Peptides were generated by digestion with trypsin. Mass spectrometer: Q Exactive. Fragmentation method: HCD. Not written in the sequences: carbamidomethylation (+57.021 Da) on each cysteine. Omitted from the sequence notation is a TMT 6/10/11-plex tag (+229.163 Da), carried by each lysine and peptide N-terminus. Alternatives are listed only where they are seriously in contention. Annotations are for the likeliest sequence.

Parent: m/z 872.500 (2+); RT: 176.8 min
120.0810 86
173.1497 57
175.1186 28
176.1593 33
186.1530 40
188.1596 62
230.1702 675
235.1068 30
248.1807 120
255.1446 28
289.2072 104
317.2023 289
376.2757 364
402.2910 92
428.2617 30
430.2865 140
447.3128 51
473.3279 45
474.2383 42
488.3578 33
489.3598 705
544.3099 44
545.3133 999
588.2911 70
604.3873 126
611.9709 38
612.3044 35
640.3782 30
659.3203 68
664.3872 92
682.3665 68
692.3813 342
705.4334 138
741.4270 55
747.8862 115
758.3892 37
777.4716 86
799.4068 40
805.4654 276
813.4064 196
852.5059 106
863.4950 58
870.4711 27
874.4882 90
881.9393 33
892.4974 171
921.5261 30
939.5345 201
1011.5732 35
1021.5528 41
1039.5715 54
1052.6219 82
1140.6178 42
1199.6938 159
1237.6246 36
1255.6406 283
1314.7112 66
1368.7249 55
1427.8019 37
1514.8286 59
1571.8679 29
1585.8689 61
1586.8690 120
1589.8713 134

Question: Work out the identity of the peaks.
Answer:
376.2757  y1
489.3598  y2
604.3873  y3
705.4334  y4
852.5059  y5
939.5345  y6
1052.6219  y7
1199.6938  y8
1314.7112  y9
1427.8019  y10
317.2023  b1
430.2865  b2
545.3133  b3
692.3813  b4
805.4654  b5
892.4974  b6
1039.5715  b7
1140.6178  b8
1255.6406  b9
1368.7249  b10
921.5261  y6-H2O
874.4882  b6-H2O
1021.5528  b7-H2O
1237.6246  b9-H2O
289.2072  a1
402.2910  a2
664.3872  a4
777.4716  a5
1011.5732  a7
863.4950  precursor-H2O^2
235.1068  internal-SF
120.0810  Imm-F
230.1702  tag ion

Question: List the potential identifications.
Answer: SLDFLSFTDLK
P(correct): 0.99
Other contenders: none close

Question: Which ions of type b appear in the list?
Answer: b1, b2, b3, b4, b5, b6, b7, b8, b9 and b10.

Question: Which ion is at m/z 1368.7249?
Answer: It is b10 at m/z 1368.7249: the first 10 residues (SLDFLSFTDL), charge 1+.

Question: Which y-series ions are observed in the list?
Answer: y1, y2, y3, y4, y5, y6, y7, y8, y9 and y10.